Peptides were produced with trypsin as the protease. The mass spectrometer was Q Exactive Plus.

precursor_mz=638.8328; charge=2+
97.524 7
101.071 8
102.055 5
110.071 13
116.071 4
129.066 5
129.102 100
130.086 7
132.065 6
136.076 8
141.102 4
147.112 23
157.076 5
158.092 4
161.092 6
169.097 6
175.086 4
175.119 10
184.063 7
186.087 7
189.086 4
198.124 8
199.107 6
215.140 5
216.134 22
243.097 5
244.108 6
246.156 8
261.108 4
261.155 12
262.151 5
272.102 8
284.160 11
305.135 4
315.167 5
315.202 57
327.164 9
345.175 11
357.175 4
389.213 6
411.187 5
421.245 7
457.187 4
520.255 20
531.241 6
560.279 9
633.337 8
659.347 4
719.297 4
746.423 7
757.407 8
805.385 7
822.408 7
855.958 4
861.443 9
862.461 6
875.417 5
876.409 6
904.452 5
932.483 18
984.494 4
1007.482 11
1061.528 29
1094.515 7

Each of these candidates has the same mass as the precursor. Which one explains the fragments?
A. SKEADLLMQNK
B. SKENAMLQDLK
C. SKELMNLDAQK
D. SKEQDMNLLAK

Pick A, SKEADLLMQNK. Matching the b and y ions to the spectrum gives 13 for A, 5 for B, 5 for C and 6 for D.

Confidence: 99%
Fragment matches: 101.071 immonium Q, 102.055 immonium E, 129.102 y1-H2O, 130.086 y1-NH3, 147.112 y1, 198.124 b2-H2O, 199.107 b2-NH3, 216.134 b2, 261.155 y2, 327.164 b3-H2O, 345.175 b3, 389.213 y3, 520.255 y4, 531.241 b5, 633.337 y5, 746.423 y6, 757.407 b7, 861.443 y7, 932.483 y8, 1061.528 y9